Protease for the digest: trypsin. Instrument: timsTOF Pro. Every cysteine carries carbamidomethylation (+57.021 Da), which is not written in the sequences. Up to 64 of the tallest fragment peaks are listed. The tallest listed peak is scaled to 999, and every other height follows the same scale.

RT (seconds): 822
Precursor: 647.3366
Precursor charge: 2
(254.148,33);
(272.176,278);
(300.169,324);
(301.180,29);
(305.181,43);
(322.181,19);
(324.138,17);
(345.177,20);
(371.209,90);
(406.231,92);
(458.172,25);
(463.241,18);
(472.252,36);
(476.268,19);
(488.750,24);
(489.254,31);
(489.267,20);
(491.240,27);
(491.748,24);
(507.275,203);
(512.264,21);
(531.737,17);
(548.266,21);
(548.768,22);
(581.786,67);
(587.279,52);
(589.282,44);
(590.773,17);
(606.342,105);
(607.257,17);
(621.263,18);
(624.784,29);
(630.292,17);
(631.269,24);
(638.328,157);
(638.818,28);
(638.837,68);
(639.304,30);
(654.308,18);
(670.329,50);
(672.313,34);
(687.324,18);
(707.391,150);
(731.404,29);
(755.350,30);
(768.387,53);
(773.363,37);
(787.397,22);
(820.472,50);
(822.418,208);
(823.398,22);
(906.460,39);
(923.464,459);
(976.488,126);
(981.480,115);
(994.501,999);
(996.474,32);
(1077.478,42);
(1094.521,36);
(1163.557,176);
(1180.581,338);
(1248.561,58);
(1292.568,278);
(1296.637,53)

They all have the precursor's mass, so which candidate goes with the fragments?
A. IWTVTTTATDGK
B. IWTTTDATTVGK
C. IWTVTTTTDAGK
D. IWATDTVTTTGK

It's D: IWATDTVTTTGK. Match counts for b and y ions: 4 for A, 3 for B, 4 for C and 14 for D.

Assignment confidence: near certain, 99%
Marked peaks: 272.176 -> a2 | 300.169 -> b2 | 305.181 -> y3 | 371.209 -> b3 | 406.231 -> y4 | 472.252 -> b4 | 488.750 -> y10-H2O++ | 489.267 -> y5-H2O | 507.275 -> y5 | 581.786 -> y11-H2O++ | 587.279 -> b5 | 606.342 -> y6 | 638.328 -> prec-H2O++ | 638.818 -> prec-NH3++ | 707.391 -> y7 | 787.397 -> b7 | 822.418 -> y8 | 923.464 -> y9 | 976.488 -> y10-H2O | 994.501 -> y10 | 1163.557 -> y11-NH3 | 1180.581 -> y11